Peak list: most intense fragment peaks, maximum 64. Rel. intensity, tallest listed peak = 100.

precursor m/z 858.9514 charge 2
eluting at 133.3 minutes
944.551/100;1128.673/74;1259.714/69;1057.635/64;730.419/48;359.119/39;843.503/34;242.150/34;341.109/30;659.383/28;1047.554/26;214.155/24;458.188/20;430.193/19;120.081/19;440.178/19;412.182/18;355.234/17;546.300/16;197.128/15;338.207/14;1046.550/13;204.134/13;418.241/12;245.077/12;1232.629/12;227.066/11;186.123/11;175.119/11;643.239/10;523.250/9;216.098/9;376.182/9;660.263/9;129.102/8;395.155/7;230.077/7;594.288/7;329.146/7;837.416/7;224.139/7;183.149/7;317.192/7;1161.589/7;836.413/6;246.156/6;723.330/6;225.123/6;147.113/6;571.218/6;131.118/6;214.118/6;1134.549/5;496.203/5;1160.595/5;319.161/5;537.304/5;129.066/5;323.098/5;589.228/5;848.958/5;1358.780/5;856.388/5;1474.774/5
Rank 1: EDNVMAITLALQTAAR
Chance of being right: 99%
Lower-ranked matches: -
Mods: none | Elemental formula: C72H125N21O25S | Calculated mass: 1715.8876 Da | Intensity explained: 71% | Backbone bonds with an ion: 14 of 15 | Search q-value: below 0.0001 | Protein: Dolichyl-diphosphooligosaccharide--protein glycosyltransferase subunit 2 (rpn2, A0A8C4FDG4) | Protein positions: 169-184 | Organism: Dicentrarchus labrax | Precursor neutral mass: 1715.888 Da
Ions assigned: y1 (175.119) | int. NV-28 (186.123) | int. NV (214.118) | int. LQ-28 (214.155) | b2-18 (227.066) | int. DN (230.077) | int. LQ (242.150) | b2 (245.077) | y2 (246.156) | y3 (317.192) | int. DNV (329.146) | b3-18 (341.109) | b3 (359.119) | y4 (418.241) | a4 (430.193) | b4-18 (440.178) | b4 (458.188) | y5 (546.300) | b5-18 (571.218) | b5 (589.228) | b6-17 (643.239) | y6 (659.383) | b6 (660.263) | y7 (730.419) | y8 (843.503) | b8-18 (856.388) | y9 (944.551) | y10 (1057.635) | y11 (1128.673) | y12 (1259.714) | y13 (1358.780)

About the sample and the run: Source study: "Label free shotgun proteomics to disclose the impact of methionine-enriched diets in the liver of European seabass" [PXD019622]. The sample is from Dicentrarchus labrax. Conditions of this sample: material: liver; time: 85 days of feeding. The protease here was trypsin. Data acquired on Q Exactive.